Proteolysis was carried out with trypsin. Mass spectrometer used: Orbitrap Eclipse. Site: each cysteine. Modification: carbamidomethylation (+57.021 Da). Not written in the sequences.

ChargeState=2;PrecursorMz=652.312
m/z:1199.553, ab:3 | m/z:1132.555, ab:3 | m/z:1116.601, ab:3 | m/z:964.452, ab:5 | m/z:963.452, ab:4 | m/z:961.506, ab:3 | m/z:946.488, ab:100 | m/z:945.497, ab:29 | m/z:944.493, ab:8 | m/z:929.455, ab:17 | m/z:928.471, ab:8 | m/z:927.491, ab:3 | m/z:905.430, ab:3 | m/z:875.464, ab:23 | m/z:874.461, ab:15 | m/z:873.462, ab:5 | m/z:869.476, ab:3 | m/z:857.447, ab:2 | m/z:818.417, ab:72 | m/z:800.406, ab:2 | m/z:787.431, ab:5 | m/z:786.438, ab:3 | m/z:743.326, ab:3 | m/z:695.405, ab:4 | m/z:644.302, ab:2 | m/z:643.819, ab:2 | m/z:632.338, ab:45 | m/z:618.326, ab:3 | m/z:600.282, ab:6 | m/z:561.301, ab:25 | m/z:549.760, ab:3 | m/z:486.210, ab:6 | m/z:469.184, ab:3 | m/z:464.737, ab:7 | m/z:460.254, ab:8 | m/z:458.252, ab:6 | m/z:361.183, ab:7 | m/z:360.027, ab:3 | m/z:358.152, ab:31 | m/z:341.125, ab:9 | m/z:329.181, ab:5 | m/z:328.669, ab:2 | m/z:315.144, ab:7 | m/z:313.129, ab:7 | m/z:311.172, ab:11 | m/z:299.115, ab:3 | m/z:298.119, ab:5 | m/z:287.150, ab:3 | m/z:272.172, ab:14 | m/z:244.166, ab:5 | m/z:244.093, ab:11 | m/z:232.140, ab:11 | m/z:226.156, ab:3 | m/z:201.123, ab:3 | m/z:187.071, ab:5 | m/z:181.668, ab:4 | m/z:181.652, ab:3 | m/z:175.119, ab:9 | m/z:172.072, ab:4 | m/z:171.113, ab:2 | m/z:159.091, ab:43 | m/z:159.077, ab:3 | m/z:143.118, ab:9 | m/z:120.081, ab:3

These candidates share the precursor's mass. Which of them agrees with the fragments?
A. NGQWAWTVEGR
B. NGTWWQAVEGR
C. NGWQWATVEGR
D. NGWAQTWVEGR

C.

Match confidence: 0.99
Labelled peaks: y7 (818.417), y6 (632.338), imm W (159.091), b3 (358.152), y5 (561.301), y8-17 (929.455), y2 (232.140), b3-17 (341.125), y1 (175.119), y8-18 (928.471), y4 (460.254), y3 (361.183), int. WQ (315.144), y8-18(2+) (464.737), b4 (486.210), b2 (172.072), b4-17 (469.184), y9 (1132.555), int. WQ-28 (287.150), b6 (743.326), int. TV (201.123), y7-18 (800.406)
Likely interfering peptide: ADGIASNTLWPR, 2+, precursor 650.84. Ions: b2 (187.071), b3 (244.093), y2 (272.172), y3 (458.252), y7 (873.462), y8 (944.493)